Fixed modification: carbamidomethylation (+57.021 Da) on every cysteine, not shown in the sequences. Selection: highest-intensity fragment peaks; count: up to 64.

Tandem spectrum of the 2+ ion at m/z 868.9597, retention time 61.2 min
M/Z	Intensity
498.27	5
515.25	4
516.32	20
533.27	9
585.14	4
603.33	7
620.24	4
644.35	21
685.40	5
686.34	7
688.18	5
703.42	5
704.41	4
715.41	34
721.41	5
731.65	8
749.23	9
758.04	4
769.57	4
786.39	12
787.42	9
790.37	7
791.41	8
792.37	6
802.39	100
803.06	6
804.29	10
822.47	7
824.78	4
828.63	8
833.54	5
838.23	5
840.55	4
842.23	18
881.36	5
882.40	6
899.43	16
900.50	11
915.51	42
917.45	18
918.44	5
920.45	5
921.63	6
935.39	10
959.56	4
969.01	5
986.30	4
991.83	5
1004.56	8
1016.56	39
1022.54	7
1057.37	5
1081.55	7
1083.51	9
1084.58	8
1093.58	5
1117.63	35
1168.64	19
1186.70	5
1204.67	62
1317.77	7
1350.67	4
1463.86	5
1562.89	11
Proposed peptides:
1. GFTNLSTTLSAQELVR, probability 0.99
Modified residues: none
Calculated monoisotopic mass: 1735.9105 Da
Error: -3.2 ppm
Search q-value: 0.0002
Peak assignments:
498.27  y4-H2O
515.25  b5-H2O
516.32  y4
533.27  b5
603.33  b6-NH3
620.24  b6
644.35  y5
703.42  b7-H2O
715.41  y6
721.41  b7
802.39  y7
804.29  b8-H2O
822.47  b8
840.55  y15^2
915.51  y8
917.45  b9-H2O
935.39  b9
1004.56  b10-H2O
1016.56  y9
1022.54  b10
1093.58  b11
1117.63  y10
1186.70  y11-H2O
1204.67  y11
1317.77  y12
1350.67  b13
1463.86  b14
1562.89  b15

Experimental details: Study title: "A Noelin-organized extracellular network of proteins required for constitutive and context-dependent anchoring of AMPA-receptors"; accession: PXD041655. Species in the dataset: Mus musculus and Rattus norvegicus. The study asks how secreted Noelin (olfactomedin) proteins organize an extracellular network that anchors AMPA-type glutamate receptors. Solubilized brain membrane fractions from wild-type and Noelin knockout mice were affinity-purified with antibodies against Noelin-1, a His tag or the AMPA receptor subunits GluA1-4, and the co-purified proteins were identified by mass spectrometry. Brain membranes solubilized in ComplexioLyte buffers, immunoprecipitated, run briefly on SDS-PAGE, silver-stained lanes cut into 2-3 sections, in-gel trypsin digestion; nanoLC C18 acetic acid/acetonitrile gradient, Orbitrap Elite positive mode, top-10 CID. Sample conditions: method: Orbitrap Elite, nanoLC-MS/MS, CID top-10, positive; genotype: wild type; treatment: affinity purification with anti-GluA1-4 antibody mix. Digestion of the proteins employed trypsin. The technique used to fragment the peptides was CID. Fragment masses are of low resolution, good to about 0.5 m/z.